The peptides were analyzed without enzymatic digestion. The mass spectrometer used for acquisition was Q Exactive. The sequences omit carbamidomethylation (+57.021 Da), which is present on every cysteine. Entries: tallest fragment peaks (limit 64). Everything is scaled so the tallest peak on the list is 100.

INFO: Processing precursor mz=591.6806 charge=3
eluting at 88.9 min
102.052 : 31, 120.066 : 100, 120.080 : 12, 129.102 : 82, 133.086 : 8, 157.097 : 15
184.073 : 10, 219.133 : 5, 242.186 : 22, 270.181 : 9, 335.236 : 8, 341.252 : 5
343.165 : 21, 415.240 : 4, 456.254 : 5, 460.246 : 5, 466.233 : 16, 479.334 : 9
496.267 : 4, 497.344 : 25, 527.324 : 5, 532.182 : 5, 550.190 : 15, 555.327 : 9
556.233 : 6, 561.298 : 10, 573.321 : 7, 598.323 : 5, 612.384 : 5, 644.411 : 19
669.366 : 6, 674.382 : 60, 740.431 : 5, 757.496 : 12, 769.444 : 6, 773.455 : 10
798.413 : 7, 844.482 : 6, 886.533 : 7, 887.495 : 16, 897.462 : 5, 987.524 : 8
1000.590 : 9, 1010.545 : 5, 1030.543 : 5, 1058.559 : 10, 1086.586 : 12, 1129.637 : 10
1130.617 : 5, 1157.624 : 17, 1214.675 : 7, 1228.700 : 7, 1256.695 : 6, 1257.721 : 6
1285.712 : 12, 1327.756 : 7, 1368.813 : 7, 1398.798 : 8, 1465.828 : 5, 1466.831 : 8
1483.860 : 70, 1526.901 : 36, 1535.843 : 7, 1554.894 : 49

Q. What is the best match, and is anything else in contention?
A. GVLKVFLENVIRDAVT
Probability correct: 99%

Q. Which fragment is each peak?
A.
* 120.066 = y1
* 120.080 = immonium F
* 129.102 = a2
* 157.097 = b2
* 219.133 = y2
* 242.186 = a3
* 270.181 = b3
* 341.252 = internal VLK
* 456.254 = internal IRDA
* 479.334 = b5-H2O
* 497.344 = b5
* 561.298 = y5
* 644.411 = b6
* 674.382 = y6
* 757.496 = b7
* 769.444 = b14-NH3++
* 773.455 = y7
* 886.533 = b8
* 887.495 = y8
* 1000.590 = b9
* 1466.831 = b13-NH3
* 1483.860 = b13
* 1526.901 = a14
* 1554.894 = b14

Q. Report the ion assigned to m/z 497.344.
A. That's b5 at m/z 497.344, in other words the first 5 residues (GVLKV), charge 1+.

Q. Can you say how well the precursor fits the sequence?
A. By calculation the m/z is 591.6805, which means an error of +0.2 ppm.

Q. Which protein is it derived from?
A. Histone H4 (H4c1, P62806), residues 57 to 72; number of other genes with the same peptide: 2.

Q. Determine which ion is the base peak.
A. mz=120.066; ion=y1; description=the last residue (T), charge 1+